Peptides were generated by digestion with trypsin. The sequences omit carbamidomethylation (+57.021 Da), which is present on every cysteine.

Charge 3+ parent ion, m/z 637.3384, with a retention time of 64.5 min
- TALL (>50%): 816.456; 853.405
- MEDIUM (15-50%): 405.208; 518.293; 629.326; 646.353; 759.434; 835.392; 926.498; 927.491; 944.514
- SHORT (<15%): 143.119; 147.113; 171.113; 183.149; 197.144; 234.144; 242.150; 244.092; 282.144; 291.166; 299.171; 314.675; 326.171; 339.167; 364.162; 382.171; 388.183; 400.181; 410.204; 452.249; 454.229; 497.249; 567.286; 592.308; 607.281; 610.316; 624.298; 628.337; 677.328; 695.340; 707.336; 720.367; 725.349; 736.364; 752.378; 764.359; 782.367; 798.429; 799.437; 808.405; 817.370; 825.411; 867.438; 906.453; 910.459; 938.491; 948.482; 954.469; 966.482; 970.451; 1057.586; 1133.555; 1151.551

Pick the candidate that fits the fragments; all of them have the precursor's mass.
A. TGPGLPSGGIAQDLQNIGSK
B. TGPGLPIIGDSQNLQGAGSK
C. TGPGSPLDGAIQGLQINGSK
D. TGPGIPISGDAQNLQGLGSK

The answer is TGPGSPLDGAIQGLQINGSK, option C. Matched b and y ion counts: 9 for A, 4 for B, 17 for C and 7 for D.

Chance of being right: 0.99
Fragment matches:
816.456 y8
853.405 b10
835.392 b10-H2O
927.491 y9-NH3
944.514 y9
646.353 y6
518.293 y5
405.208 y4
926.498 y9-H2O
629.326 y6-NH3
759.434 y7
299.171 internal-IQG
966.482 b11
782.367 b9
291.166 y3
242.150 internal-IQ
948.482 b11-H2O
454.229 internal-PLDGA
326.171 internal-PLD
764.359 b9-H2O
1057.586 y10
799.437 y16++
382.171 b5-H2O
628.337 y6-H2O
388.183 y4-NH3
725.349 b8
400.181 b5
171.113 internal-GL
147.113 y1
825.411 a10
707.336 b8-H2O
244.092 internal-DGA
452.249 internal-PGSPL
143.119 internal-GL-CO
1133.555 b13-H2O
610.316 b7
592.308 b7-H2O
314.675 y6-H2O++
339.167 internal-PGSP
234.144 y2
938.491 a11